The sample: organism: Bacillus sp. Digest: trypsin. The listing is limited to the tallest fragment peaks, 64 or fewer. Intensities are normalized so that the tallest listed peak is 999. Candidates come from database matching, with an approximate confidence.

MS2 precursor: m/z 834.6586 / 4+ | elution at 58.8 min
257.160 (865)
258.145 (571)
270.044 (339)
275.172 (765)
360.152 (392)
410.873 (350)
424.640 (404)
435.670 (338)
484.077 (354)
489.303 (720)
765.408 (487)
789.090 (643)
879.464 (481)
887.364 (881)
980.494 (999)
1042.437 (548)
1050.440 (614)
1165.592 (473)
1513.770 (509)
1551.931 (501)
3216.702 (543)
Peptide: EEAQRSGM(+15.99)YYVNQRWLGGTLTNFETIQK
Confidence: tentative, 60%
Peak assignments:
  275.172 y2
  489.303 y4
  765.408 y6
  879.464 y7
  980.494 y8
  257.160 y2-H2O
  258.145 y2-NH3
  887.364 b8-H2O
  1050.440 b9-H2O